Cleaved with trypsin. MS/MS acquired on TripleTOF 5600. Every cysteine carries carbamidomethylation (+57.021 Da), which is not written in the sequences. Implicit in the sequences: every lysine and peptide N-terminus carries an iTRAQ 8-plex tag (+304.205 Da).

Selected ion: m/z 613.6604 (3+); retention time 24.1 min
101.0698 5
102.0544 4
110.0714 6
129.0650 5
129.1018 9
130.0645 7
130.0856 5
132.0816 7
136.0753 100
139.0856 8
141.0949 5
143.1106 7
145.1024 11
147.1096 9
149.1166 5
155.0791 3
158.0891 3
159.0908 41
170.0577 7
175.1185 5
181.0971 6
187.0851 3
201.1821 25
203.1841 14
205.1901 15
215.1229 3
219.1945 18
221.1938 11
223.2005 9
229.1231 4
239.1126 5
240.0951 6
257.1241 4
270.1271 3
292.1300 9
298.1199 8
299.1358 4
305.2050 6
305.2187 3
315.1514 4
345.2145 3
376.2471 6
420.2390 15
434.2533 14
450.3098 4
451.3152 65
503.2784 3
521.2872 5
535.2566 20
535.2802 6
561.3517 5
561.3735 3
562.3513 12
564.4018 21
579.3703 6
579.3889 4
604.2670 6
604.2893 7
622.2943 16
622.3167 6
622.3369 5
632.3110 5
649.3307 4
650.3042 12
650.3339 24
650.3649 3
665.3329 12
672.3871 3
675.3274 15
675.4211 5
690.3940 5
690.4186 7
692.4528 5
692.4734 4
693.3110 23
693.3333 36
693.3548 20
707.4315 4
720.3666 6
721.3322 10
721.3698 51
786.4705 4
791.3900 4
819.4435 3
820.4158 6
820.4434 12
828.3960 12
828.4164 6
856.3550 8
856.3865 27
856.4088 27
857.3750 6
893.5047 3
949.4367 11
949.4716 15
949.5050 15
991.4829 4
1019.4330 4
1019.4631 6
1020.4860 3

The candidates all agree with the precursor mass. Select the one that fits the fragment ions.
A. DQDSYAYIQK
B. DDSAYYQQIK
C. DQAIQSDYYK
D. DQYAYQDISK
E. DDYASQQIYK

Choose B, DDSAYYQQIK. In terms of matched b and y ions, the counts are 4 for A, 9 for B, 2 for C, 2 for D and 4 for E.

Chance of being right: 0.99
Fragment assignments: 451.32 -> y1 | 564.40 -> y2 | 692.45 -> y3 | 420.24 -> b1 | 535.26 -> b2 | 622.29 -> b3 | 693.33 -> b4 | 856.41 -> b5 | 1019.46 -> b6 | 675.42 -> y3-NH3 | 604.29 -> b3-H2O | 675.33 -> b4-H2O | 828.40 -> a5 | 101.07 -> Q immonium | 136.08 -> Y immonium